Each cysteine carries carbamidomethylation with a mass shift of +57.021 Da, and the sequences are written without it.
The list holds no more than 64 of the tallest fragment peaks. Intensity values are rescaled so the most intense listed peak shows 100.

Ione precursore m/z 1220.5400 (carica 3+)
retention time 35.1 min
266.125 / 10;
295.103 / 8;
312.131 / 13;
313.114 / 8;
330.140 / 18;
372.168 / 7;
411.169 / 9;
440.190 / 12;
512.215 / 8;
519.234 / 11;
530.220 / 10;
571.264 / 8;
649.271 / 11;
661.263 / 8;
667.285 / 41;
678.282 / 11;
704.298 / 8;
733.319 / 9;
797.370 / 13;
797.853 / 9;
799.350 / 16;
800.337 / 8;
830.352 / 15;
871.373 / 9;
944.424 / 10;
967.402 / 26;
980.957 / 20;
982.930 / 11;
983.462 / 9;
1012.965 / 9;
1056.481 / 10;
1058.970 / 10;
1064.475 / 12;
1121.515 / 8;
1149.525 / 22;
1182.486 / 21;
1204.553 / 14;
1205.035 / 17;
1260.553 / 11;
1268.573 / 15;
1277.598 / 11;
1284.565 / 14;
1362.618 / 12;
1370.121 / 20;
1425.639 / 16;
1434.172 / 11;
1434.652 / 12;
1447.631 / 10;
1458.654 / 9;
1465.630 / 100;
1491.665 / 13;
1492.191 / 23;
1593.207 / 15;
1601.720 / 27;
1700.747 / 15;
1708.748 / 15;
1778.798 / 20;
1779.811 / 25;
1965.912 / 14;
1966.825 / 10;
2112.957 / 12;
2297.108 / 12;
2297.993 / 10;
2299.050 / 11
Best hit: NQSQGYNQWQQGQFWGQKPWSQHYHQGYY isolated at M+1 - 30%; NQSQGYN[Deamidated]QWQQGQFWGQKPWSQHYHQGYY - 30%; NQSQGYNQ[Deamidated]WQQGQFWGQKPWSQHYHQGYY - 15%; NQSQGYNQWQQGQ[Deamidated]FWGQKPWSQHYHQGYY - 5%
Taxon: Homo sapiens
Annotation (best match):
- QH internal, 266.125
- b3-H2O, 312.131
- b3-NH3, 313.114
- b3, 330.140
- WGQ internal, 372.168
- b4-H2O, 440.190
- y4-H2O, 512.215
- GQFW internal, 519.234
- y4, 530.220
- QWQQ internal, 571.264
- b6-NH3, 661.263
- y5, 667.285
- b6, 678.282
- y11²⁺, 733.319
- y12²⁺, 797.370
- PWSQHY internal, 799.350
- y6, 830.352
- y7, 967.402
- y15²⁺, 982.930
- y16²⁺, 1056.481
- y9, 1182.486
- y19-NH3²⁺, 1204.553
- y20-NH3²⁺, 1268.573
- y21²⁺, 1370.121
- y22-NH3²⁺, 1425.639
- y22²⁺, 1434.172
- y11-H2O, 1447.631
- y11, 1465.630
- y27²⁺, 1708.748
- y14, 1778.798
- y14 iso1, 1779.811

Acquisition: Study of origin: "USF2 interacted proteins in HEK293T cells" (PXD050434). The analysed material came from Homo sapiens. Enzyme used for proteolysis: trypsin. Instrument: Orbitrap Exploris 240, HCD.